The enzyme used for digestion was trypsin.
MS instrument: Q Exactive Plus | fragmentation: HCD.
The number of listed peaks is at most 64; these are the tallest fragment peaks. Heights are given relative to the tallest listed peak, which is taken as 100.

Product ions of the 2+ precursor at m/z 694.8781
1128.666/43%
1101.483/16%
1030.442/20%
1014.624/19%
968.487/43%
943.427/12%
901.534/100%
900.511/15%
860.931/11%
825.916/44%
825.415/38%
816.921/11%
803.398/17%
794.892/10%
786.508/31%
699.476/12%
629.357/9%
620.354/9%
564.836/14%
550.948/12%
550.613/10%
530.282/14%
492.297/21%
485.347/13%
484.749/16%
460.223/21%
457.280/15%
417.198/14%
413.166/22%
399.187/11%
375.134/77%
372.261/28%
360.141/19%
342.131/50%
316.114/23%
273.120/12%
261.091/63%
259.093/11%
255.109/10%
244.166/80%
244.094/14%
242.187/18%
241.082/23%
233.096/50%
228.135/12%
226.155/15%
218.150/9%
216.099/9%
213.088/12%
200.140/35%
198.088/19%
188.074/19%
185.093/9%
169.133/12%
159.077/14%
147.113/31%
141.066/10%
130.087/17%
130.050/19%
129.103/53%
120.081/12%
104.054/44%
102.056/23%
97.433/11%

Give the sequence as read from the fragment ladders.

The precursor is at m/z 694.8781, its charge is 2+, and its neutral mass is 1387.742 Da.

y ladder, read from the C-terminal end, beginning with water plus a proton (19.018):
y1 147.113: +128.095 = K
y2 244.166: +97.053 = P
y3 372.261: +128.095 = K
y4 485.347: +113.086 = L/I
y6 699.476: +214.129 = possibly L/I + T
y7 786.508: +87.032 = S
y8 901.534: +115.026 = D
y9 1014.624: +113.090 = L/I
y10 1128.666: +114.042 = N
Whole peptide (MH+) minus the last y ion: 260.08 = possibly E + M

With a proton (1.007) as the starting point, the b ladder from the N-terminus reads:
b2 261.091: +260.084 = possibly E + M
b3 375.134: +114.043 = N

These steps get as far as [260.084 Da]NLDS[214.129 Da]LKPK, leaving the gaps open. L stands for leucine or isoleucine, which have the same mass.

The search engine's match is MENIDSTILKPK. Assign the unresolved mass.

260.084: ME, 260.083 by calculation
214.129: TI, 214.132 by calculation
Peptide mass: 1387.738 Da (calculated).

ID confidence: 99%
Marked peaks:
- immonium E, 102.056
- immonium M, 104.054
- y1-H2O, 129.103
- y1-NH3, 130.087
- y1, 147.113
- int(NI-CO), 200.140
- int(EN-CO), 216.099
- y2-H2O, 226.155
- int(NI), 228.135
- a2, 233.096
- int(LK), 242.187
- int(EN), 244.094
- y2, 244.166
- b2, 261.091
- y3, 372.261
- b3, 375.134
- int(IDST), 417.198
- y4, 485.347
- y10(2+), 564.836
- y11-H2O(2+), 620.354
- y11(2+), 629.357
- y6, 699.476
- y7, 786.508
- y8, 901.534
- y9, 1014.624
- y10, 1128.666